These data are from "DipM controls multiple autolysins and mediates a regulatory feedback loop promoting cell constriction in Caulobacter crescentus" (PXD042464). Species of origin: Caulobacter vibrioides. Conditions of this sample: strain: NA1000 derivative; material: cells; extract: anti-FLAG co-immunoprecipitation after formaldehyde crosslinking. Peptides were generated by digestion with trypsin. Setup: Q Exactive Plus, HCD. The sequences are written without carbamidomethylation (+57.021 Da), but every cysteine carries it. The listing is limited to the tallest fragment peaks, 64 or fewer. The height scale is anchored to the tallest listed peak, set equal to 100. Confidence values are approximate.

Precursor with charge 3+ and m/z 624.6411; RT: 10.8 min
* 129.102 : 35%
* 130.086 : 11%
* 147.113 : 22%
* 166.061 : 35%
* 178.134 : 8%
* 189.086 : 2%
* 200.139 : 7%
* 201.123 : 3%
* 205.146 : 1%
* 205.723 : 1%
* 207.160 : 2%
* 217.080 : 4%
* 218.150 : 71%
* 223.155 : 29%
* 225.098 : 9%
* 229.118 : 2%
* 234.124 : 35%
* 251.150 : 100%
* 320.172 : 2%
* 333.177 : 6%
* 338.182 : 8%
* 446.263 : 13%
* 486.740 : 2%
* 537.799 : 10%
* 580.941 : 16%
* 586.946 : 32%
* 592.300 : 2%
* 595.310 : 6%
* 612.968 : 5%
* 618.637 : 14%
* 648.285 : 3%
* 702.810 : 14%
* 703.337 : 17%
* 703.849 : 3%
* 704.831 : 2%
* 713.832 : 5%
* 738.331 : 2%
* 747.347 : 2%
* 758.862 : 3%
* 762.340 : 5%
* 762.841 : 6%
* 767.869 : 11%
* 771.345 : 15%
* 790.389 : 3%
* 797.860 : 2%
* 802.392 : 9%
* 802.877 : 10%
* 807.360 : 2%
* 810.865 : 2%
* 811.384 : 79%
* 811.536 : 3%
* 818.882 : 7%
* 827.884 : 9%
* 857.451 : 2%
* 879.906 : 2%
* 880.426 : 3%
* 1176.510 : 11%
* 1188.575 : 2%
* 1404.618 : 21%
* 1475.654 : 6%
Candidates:
- LHSESEDRKTGADLDAK, secure, 99%
Mods: none; Molecular formula: C76H126N24O31; Monoisotopic mass: 1870.9021 Da; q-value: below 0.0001; Organism: Caulobacter vibrioides
Peaks accounted for:
* 129.102 : 35% y1-H2O
* 130.086 : 11% y1-NH3
* 147.113 : 22% y1
* 166.061 : 35% unknown
* 178.134 : 8% unknown
* 189.086 : 2% internal SE-CO
* 200.139 : 7% y2-H2O
* 201.123 : 3% y2-NH3
* 205.146 : 1% unknown
* 205.723 : 1% unknown
* 207.160 : 2% unknown
* 217.080 : 4% internal SE
* 218.150 : 71% y2
* 223.155 : 29% a2
* 225.098 : 9% internal HS
* 229.118 : 2% internal DL
* 234.124 : 35% unknown
* 251.150 : 100% b2
* 320.172 : 2% b3-H2O
* 333.177 : 6% y3
* 338.182 : 8% b3
* 446.263 : 13% y4
* 486.740 : 2% unknown
* 537.799 : 10% y10++
* 580.941 : 16% unknown
* 586.946 : 32% y16+++
* 592.300 : 2% unknown
* 595.310 : 6% y11++
* 612.968 : 5% unknown
* 618.637 : 14% precursor-H2O+++
* 648.285 : 3% unknown
* 702.810 : 14% unknown
* 703.337 : 17% unknown
* 703.849 : 3% unknown
* 704.831 : 2% b13-H2O++
* 713.832 : 5% b13++
* 738.331 : 2% unknown
* 747.347 : 2% unknown
* 758.862 : 3% y14-H2O++
* 762.340 : 5% unknown
* 762.841 : 6% unknown
* 767.869 : 11% y14++
* 771.345 : 15% unknown
* 790.389 : 3% y8
* 797.860 : 2% unknown
* 802.392 : 9% unknown
* 802.877 : 10% y15-NH3++
* 807.360 : 2% unknown
* 810.865 : 2% unknown
* 811.384 : 79% y15++
* 811.536 : 3% unknown
* 818.882 : 7% b15-H2O++
* 827.884 : 9% b15++
* 857.451 : 2% unknown
* 879.906 : 2% y16++
* 880.426 : 3% unknown
* 1176.510 : 11% unknown
* 1188.575 : 2% unknown
* 1404.618 : 21% unknown
* 1475.654 : 6% unknown